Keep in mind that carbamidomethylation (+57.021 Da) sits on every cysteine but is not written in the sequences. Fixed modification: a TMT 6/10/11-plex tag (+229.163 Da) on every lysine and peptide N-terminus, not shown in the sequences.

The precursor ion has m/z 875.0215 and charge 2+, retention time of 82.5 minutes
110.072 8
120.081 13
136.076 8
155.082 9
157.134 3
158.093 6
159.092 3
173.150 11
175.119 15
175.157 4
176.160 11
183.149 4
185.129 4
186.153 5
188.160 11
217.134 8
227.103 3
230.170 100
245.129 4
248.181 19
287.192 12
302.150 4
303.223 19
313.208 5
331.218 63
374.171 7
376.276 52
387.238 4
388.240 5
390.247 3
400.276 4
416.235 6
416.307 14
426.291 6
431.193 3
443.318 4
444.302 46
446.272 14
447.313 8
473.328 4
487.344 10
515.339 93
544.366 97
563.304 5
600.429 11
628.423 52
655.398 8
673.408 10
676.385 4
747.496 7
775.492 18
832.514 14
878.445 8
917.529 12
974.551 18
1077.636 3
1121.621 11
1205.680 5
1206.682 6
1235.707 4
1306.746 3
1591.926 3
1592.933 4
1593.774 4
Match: TIALFGPFEPAK
How sure: 0.99
Modified residues: only the fixed ones | Elemental formula: C79[13C]8H135N15[15N]2O20 | Share of listed intensity explained: 78% | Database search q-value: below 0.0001 | Observed mass: 1748.028 Da | Residues whose order the peaks leave open: P7-F8
Fragment ions:
376.28: y1
447.31: y2
544.37: y3
673.41: y4
917.53: y6
974.55: y7
1121.62: y8
331.22: b1
444.30: b2
515.34: b3
628.42: b4
775.49: b5
832.51: b6
1205.68: b9
655.40: y4-18
426.29: b2-18
303.22: a1
416.31: a2
487.34: a3
600.43: a4
747.50: a5
155.08: internal GP
157.13: internal IA-28
185.13: internal IA
217.13: internal PF-28
227.10: internal EP
245.13: internal PF
302.15: internal FGP
374.17: internal PFE
431.19: internal GPFE
120.08: imm(F)
230.17: cleaved tag
1206.68: b9+i
Another precursor seems to contribute: GEFLSDAQLDALSR (2+), giving y1 175.12, b2 416.24, y4 446.27, b3 563.30, b4 676.39, b6 878.45

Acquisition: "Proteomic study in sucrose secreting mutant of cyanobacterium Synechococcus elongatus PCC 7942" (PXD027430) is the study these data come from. Sampled organism(s): Synechococcus elongatus PCC 7942 = FACHB-805. The sample: strain: PCC 7942. The enzyme used for digestion was trypsin. Instrument for these spectra: Q Exactive HF.